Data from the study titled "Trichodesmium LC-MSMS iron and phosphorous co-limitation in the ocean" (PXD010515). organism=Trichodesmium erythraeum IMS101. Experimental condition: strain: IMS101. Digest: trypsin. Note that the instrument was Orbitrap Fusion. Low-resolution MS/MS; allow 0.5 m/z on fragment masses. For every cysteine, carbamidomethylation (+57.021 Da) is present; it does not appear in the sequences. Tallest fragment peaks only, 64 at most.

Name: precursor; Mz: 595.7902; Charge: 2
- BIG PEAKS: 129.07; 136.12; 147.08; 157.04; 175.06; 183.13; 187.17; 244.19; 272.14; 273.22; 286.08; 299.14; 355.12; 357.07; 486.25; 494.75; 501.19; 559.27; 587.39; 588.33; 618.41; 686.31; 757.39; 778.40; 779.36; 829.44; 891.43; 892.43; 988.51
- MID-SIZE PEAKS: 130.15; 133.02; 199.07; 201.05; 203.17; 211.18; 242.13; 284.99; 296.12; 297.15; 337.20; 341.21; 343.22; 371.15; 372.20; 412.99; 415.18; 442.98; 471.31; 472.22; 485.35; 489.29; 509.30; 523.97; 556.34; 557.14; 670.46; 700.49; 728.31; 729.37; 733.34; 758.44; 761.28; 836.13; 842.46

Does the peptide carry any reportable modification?
None.

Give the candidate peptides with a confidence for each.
{"SDPLCEQTLK": 0.99}

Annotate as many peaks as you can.
778.40 = y6+ | 891.43 = y7+ | 494.75 = y8++ | 779.36 = y6+ iso1 | 147.08 = y1+ | 272.14 = a3+ | 175.06 = a2+ | 129.07 = y1-H2O+ | 988.51 = y8+ | 618.41 = y5+ | 892.43 = y7+ iso1 | 203.17 = b2+ | 343.22 = y3-H2O+ | 489.29 = y4+ | 471.31 = y4-H2O+ | 242.13 = y2-H2O+

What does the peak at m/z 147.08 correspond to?
For m/z 147.08, the assignment is y1+: the last residue (K), charge 1+.

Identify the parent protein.
Glucokinase (glk, Q117X6), residues 261 to 270.

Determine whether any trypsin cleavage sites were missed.
No.

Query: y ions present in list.
y1, y4, y5, y6, y7 and y8.